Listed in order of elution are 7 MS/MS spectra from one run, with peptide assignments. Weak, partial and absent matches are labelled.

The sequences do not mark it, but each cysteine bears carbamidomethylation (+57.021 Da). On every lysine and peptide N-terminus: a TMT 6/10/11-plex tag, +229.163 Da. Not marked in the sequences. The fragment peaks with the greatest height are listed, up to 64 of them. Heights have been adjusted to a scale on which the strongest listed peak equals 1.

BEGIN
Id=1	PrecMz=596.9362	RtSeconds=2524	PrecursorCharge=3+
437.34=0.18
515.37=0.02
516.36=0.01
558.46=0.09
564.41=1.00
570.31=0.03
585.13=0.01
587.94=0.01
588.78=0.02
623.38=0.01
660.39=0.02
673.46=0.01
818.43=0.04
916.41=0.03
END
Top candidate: no peptide assigned

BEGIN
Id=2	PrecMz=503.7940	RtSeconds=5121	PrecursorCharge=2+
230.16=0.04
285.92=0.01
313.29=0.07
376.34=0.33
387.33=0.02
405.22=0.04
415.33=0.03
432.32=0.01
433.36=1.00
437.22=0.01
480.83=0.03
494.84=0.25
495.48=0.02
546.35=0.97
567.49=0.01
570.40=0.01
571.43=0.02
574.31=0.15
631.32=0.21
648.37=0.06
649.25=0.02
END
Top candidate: no peptide assigned

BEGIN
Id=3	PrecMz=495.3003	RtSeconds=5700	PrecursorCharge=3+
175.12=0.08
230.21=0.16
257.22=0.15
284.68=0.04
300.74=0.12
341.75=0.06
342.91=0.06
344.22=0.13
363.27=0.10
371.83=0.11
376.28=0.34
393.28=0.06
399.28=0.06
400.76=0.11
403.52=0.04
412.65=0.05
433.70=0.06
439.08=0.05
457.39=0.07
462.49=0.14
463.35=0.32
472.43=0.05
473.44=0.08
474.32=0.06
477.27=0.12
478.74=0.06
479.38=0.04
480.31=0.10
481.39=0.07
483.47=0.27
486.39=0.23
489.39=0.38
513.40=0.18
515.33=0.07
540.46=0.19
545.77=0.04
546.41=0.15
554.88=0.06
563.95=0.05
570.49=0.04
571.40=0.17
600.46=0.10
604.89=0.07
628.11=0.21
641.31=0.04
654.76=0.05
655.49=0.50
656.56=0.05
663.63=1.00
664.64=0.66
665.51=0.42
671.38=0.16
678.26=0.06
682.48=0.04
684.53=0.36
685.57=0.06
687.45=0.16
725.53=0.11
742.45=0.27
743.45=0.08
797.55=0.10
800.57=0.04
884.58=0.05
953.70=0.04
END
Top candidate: no confident match

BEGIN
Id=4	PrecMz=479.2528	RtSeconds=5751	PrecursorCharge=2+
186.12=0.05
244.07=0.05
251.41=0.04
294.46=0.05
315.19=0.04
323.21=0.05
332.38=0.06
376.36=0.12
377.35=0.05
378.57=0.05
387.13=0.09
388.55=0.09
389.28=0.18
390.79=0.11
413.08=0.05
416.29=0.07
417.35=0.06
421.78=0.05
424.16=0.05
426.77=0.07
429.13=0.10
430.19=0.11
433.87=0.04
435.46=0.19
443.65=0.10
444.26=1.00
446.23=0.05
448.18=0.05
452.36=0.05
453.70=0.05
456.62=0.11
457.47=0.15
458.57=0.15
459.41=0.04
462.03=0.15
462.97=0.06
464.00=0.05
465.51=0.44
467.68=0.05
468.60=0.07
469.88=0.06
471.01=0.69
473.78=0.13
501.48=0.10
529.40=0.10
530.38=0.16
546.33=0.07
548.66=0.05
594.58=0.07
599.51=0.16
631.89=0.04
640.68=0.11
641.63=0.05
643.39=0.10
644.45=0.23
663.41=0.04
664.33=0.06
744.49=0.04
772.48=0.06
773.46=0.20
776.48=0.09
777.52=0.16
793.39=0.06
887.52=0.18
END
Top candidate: unassigned

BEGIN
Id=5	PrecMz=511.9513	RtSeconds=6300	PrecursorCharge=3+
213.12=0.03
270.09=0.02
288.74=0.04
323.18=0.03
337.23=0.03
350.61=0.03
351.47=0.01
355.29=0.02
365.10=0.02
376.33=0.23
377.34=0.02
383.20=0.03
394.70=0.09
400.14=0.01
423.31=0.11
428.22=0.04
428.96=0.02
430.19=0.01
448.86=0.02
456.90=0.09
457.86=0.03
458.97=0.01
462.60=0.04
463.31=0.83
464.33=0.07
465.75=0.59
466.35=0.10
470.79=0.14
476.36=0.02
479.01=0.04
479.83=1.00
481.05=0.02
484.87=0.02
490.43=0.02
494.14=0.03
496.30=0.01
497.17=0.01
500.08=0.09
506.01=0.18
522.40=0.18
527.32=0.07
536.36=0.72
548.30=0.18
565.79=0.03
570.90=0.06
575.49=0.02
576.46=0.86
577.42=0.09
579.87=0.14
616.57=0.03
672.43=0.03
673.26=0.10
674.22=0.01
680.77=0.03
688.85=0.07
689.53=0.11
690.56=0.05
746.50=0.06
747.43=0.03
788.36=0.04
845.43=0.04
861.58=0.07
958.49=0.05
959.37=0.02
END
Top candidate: unknown

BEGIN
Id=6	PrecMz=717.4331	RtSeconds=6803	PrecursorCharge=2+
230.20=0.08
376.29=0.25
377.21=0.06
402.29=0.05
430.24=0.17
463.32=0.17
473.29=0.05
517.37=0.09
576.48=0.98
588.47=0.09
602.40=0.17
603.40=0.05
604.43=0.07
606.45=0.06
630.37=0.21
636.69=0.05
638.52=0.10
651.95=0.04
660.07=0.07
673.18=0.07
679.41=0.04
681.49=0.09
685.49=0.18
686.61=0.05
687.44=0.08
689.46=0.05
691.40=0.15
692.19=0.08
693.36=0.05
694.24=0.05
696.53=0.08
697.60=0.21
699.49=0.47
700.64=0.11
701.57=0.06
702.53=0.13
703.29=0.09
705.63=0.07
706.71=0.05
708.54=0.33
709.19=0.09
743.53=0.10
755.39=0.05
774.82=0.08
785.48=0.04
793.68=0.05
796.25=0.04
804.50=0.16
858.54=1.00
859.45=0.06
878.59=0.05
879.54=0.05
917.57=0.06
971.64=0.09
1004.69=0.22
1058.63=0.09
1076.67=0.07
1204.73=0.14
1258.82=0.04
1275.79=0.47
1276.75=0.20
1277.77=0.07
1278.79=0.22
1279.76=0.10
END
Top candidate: LSAEVESLK (confidence 0.45)
Peak annotations:
mz,ion
858.54,b6
576.48,y3
708.54,precursor-H2O²⁺
376.29,y1
1004.69,y7
630.37,b4
602.40,a4
430.24,b2
804.50,y5
1058.63,b8
687.44,y4-H2O
859.45,b6 M+1
377.21,y1 M+1
917.57,a7
473.29,a3
402.29,a2

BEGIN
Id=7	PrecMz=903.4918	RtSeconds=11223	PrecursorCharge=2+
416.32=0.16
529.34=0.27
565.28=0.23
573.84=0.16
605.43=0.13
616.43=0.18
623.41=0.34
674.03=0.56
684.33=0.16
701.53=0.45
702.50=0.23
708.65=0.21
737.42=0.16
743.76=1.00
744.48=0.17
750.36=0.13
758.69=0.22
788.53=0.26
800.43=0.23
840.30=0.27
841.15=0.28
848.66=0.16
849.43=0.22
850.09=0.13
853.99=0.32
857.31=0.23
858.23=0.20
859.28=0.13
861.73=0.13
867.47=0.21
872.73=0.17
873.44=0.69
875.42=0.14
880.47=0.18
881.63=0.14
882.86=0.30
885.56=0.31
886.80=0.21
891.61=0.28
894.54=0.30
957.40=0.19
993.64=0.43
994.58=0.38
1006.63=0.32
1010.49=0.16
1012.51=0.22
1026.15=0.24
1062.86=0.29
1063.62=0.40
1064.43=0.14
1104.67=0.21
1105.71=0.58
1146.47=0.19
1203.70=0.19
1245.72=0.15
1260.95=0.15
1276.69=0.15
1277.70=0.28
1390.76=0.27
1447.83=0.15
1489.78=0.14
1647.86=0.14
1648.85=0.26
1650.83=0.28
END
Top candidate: unknown

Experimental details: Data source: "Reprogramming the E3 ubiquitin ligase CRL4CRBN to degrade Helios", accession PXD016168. The specimen is from Homo sapiens. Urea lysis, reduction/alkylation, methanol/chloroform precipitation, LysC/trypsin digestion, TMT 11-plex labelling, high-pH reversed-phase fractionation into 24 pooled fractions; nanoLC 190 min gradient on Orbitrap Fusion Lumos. Conditions of this sample: run type: fraction series; strain: Jurkat; material: cells; health: T-cell acute lymphoblastic leukemia cell line; time: 4 hours; tmt channels: vehicle (DMSO) x3, ALV1 1 µM, ALV2 1 µM; fraction: 22. Proteolysis was carried out with trypsin. MS/MS on Orbitrap Fusion Lumos, fragmentation by CID. MS2 resolution: low (0.5 m/z tolerance).